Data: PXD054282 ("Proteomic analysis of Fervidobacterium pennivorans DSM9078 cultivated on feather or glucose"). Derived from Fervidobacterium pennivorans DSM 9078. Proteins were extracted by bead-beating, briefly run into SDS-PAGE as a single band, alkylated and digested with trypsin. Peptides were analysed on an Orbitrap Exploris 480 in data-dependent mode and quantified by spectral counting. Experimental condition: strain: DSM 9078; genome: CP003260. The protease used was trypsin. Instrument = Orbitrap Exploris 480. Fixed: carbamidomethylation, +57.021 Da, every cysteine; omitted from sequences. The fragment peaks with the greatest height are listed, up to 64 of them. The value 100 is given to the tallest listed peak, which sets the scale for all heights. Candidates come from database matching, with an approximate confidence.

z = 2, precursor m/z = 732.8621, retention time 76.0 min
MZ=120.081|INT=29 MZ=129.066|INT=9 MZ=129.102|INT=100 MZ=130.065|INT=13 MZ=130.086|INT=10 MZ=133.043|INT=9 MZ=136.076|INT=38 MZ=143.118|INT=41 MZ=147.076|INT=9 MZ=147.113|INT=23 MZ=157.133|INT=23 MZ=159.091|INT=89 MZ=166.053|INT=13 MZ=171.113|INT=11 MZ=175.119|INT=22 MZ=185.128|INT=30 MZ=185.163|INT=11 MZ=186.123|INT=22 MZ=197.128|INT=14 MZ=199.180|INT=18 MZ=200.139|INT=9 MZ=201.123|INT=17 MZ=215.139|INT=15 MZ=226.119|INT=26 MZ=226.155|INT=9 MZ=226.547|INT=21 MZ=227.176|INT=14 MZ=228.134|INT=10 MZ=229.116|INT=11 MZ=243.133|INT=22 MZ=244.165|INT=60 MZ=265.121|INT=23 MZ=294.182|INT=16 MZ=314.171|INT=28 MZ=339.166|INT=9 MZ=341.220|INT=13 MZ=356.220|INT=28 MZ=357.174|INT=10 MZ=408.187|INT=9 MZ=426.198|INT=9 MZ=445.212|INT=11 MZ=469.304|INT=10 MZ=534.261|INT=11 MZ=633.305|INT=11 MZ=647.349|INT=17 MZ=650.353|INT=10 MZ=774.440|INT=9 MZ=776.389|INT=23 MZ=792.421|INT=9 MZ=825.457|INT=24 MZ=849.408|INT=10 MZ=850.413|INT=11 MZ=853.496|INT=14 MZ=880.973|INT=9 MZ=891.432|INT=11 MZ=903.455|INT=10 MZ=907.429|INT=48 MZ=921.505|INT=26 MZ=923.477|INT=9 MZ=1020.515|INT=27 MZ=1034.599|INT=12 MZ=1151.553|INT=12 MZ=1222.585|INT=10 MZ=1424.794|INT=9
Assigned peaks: a2 (157.133) | y1 (175.119) | b2 (185.128) | b3 (314.171) | b4 (445.212) | y5 (534.261) | y6 (647.349) | y7 (776.389) | y8 (907.429) | y9 (1020.515) | y10 (1151.553)
Peptide call: IAEMIMELSNSAR, 0.99
Mods: none; Formula: C60H105N17O21S2; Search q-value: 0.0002; Species: Fervidobacterium pennivorans